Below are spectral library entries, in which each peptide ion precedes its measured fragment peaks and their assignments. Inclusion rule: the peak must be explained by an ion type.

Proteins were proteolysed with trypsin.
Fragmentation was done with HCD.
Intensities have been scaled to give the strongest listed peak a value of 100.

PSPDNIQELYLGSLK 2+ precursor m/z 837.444
129.102 21 y1-H2O
130.086 19 y1-NH3
136.076 13 immonium Y
147.113 33 y1
157.097 57 a2
167.082 12 b2-H2O
185.092 59 b2
213.087 41 PD internal
230.077 7 DN internal
258.108 8 QE internal
260.198 17 y2
282.109 8 SPD-H2O internal
300.119 10 SPD internal
327.130 87 PDN internal
347.230 15 y3
371.194 10 IQE internal
397.172 15 b4
404.250 61 y4
414.162 14 SPDN internal
440.213 25 PDNI internal
494.188 15 b5-NH3
511.214 11 b5
517.335 36 y5
568.273 8 PDNIQ internal
596.304 8 a6
624.299 12 b6
680.398 51 y6
697.317 14 PDNIQE internal
736.885 10 y13-NH3^2
745.400 43 y13^2
788.917 9 y14^2
793.481 36 y7
881.402 7 b8
922.523 63 y8
994.481 7 b9
1032.574 14 y9-H2O
1033.561 31 y9-NH3
1050.583 100 y9
1163.667 35 y10
1277.707 35 y11
1375.709 8 y12-NH3
1392.739 22 y12
1489.788 31 y13
1576.814 11 y14
Confidence in the match: 0.99